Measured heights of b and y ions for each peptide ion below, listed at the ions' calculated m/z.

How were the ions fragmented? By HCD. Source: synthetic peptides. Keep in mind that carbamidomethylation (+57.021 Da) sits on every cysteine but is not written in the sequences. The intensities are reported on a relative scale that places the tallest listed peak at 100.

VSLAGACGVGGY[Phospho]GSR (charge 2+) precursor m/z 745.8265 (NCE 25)
175.1190	2	y1
187.1077	9	b2
300.1918	18	b3
319.1725	7	y3
371.2289	16	b4
428.2504	3	b5
496.6864	8	y9++
499.2875	9	b6
560.7157	3	y11++
562.2021	2	y4
596.2343	36	y12++
619.2236	13	y5
652.7763	55	y13++
659.3181	8	b7
676.2451	94	y6
696.2923	18	y14++
716.3396	6	b8
775.3134	14	y7
815.4080	14	b9
832.3349	55	y8
872.4294	2	b10
992.3655	53	y9
1063.4027	27	y10
1120.4242	100	y11
1172.4806	5	b12
1191.4613	37	y12
1304.5453	6	y13

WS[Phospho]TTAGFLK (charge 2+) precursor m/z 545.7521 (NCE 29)
147.1128	68	y1
260.1969	43	y2
318.6894	3	y6++
354.0850	24	b2
407.2653	9	y3
464.2867	55	y4
535.3239	58	y5
636.3715	84	y6
737.4192	100	y7
904.4176	70	y8

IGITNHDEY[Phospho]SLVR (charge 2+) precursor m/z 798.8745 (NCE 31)
171.1128	7	b2
175.1190	46	y1
474.3035	6	y4
549.7344	45	y8++
606.7559	24	y9++
636.3464	18	b6
657.2797	100	y10++
713.8218	29	y11++
717.3331	8	y5
742.3325	71	y12++
751.3734	7	b7
846.3757	26	y6
961.4026	68	y7
1098.4615	55	y8
1212.5045	30	y9
1313.5521	27	y10

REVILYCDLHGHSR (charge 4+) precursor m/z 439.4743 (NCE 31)
175.1190	7	y1
262.1510	9	y2
286.1510	16	b2
297.1488	16	y5++
327.8155	1	y8+++
353.6908	12	y6++
382.1699	4	y9+++
385.2194	73	b3
399.2099	8	y3
411.2043	11	y7++
456.2314	51	y4
491.2196	66	y8++
498.3035	100	b4
572.7513	68	y9++
593.2903	35	y5
611.3875	36	b5
629.2933	21	y10++
706.3743	13	y6
821.4012	16	y7
981.4319	9	y8

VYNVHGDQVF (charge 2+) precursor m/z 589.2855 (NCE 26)
166.0863	58	y1
263.1390	9	b2
265.1547	14	y2
377.1819	3	b3
457.2118	29	b8++
476.2504	2	b4
506.7460	11	b9++
539.7513	1	y9++
613.3093	7	b5
670.3307	2	b6
702.3206	4	y6
785.3577	8	b7
801.3890	3	y7
913.4163	100	b8
915.4319	19	y8
1012.4847	53	b9
1078.4952	6	y9

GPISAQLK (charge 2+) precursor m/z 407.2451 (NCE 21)
147.1128	4	y1
155.0815	54	b2
260.1969	3	y2
268.1656	15	b3
330.2080	4	y6++
355.1976	5	b4
378.7343	22	y7++
388.2554	3	y3
459.2926	15	y4
546.3246	100	y5
659.4086	54	y6
667.3774	1	b7

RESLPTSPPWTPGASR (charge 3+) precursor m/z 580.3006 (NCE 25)
244.1348	5	y5++
294.6586	2	y6++
390.2096	1	y4
434.7298	3	b8++
436.2247	5	y8++
483.2562	3	b9++
484.7511	100	y9++
486.2671	6	b4
487.2623	21	y5
528.2671	5	y10++
576.2958	2	b10++
588.3100	7	y6
626.8196	5	b11++
627.3173	4	y12++
684.3675	7	b6
727.3754	3	y14++
771.3995	51	b7
774.3893	6	y7
871.4421	27	y8
968.4948	6	y9
1252.6321	2	b11

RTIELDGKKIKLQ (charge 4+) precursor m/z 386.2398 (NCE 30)
147.0764	50	y1
186.1237	17	b3++
258.1561	72	b2
260.1605	22	y2
371.2401	100	b3
379.2683	5	y6++
385.5679	5	b10+++
388.2554	19	y3
407.7791	48	y7++
465.2926	65	y8++
500.2827	63	b4
521.8346	62	y9++
577.8482	30	b10++
586.3559	29	y10++
629.4344	30	y5
814.5509	5	y7

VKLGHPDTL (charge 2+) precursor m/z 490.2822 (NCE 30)
132.1019	20	y1
228.1707	28	b2
233.1496	23	y2
341.2547	9	b3
374.2110	10	b7++
424.7349	18	b8++
440.7480	46	y8++
445.2293	64	y4
535.3351	38	b5
582.2882	9	y5
639.3097	19	y6
747.4148	10	b7
752.3937	100	y7
880.4887	24	y8